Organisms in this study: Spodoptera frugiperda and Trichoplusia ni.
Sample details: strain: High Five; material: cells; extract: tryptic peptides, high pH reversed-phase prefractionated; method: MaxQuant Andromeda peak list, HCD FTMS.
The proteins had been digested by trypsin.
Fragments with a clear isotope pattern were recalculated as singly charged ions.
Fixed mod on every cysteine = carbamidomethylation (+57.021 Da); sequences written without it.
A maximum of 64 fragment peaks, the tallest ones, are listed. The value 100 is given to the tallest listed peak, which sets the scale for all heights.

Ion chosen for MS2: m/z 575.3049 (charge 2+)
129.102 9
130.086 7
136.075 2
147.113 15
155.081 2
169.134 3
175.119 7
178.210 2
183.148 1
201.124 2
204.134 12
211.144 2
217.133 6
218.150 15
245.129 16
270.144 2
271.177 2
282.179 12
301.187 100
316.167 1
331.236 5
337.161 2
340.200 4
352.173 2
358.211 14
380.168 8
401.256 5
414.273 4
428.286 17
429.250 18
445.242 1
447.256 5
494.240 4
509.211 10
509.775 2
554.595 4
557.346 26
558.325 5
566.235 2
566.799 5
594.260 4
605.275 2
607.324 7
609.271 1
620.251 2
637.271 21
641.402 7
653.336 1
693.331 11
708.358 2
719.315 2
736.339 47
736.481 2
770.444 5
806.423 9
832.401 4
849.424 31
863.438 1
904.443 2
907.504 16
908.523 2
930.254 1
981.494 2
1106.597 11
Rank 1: [Carbamyl]-AQHEGAVIPGK
Certainty: 85%
Close rivals: anything else (15%)
Elemental formula: C49H80N16O16
Mass error: +1.2 ppm
Backbone bonds with an ion: 9 of 10
Neutral mass: 1148.595 Da
Labelled peaks: 147.113 y1; 204.134 y2; 301.187 y3; 414.273 y4; 641.402 y7; 770.444 y8; 907.504 y9; 380.168 b3; 509.211 b4; 566.235 b5; 637.271 b6; 736.339 b7; 849.424 b8; 129.102 y1-H2O; 130.086 y1-NH3; 509.775 y10-NH3++; 620.251 b6-NH3; 719.315 b7-NH3; 832.401 b8-NH3; 352.173 a3; 566.799 precursor-NH3++; 155.081 internal PG; 183.148 internal IP-CO; 211.144 internal IP